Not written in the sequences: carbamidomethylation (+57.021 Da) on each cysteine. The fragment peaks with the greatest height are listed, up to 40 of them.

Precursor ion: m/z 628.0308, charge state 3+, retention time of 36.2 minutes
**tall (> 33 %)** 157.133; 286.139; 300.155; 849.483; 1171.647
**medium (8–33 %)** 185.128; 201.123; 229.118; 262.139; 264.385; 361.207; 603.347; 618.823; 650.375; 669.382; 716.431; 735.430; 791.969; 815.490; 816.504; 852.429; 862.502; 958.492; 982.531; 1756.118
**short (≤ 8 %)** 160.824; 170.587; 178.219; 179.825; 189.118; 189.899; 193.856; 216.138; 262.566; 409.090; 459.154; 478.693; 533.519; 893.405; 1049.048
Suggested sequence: AIDLGLKPCVVINKVDK
Chance of being right: 99%
Elemental formula: C84H148N22O24S | Calculated monoisotopic mass: 1881.0758 Da | Error: -2.8 ppm | Matched intensity: 71% | Bond coverage: 10 of 16 | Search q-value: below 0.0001 | From protein: Large ribosomal subunit assembly factor BipA (bipA, A5FA32) | Protein positions: 115-131 | Precursor neutral mass: 1881.071 Da
Annotation:
157.133	a2
1171.647	y10
849.483	y15++
300.155	b3
286.139	int. DLG
791.969	y14++
735.430	y13++
185.128	b2
201.123	int. ID-CO
650.375	y11++
229.118	int. ID
361.207	y3
716.431	y6
262.139	y2
815.490	y7
603.347	y5

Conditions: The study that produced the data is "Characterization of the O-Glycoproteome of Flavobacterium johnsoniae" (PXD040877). The sample derives from Flavobacterium johnsoniae UW101. Sample conditions: strain: UW101; extract: SDS-PAGE gel bands, trypsin digest. Enzyme used for proteolysis: trypsin. Spectra from Orbitrap Fusion Lumos.